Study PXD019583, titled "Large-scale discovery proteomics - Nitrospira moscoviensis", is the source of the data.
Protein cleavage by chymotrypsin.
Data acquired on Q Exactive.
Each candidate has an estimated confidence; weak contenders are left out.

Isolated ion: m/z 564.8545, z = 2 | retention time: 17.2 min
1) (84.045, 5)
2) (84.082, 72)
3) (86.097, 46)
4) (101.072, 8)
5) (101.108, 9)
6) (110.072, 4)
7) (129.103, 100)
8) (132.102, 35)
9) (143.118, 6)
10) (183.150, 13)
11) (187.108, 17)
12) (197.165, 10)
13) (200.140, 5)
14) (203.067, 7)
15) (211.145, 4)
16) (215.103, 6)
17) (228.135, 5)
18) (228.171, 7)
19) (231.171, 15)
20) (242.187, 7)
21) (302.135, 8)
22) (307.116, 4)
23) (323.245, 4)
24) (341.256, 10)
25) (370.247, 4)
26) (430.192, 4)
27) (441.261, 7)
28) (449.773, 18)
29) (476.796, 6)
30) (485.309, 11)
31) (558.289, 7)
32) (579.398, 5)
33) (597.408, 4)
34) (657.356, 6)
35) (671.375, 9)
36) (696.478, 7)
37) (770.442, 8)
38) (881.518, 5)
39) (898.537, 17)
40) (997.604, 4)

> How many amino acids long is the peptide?
It has 10 residues.

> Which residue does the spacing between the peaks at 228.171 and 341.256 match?
Spacing 113.085 -> leucine or isoleucine (L/I), residue mass 113.084.

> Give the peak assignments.
84.045 imm. Q-NH3, 84.082 imm. K-NH3, 86.097 imm. L/I, 101.072 imm. Q, 101.108 a1, 132.102 y1, 211.145 b2-NH3, 228.171 b2, 231.171 y2, 302.135 VSD internal, 323.245 b3-H2O, 341.256 b3, 370.247 LKQ internal, 430.192 QVSD internal, 441.261 b8-NH3++, 449.773 b8++, 579.398 b5-H2O, 597.408 b5, 696.478 b6, 770.442 y7-H2O, 881.518 b8-NH3, 898.537 b8, 997.604 b9

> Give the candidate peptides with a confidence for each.
KVLKQVSDVL
Estimated confidence: very strong

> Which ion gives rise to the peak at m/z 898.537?
At m/z 898.537 the ion is b8, which denotes the first 8 residues (KVLKQVSD), charge 1+.

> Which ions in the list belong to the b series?
b2, b3, b5, b6, b8 and b9.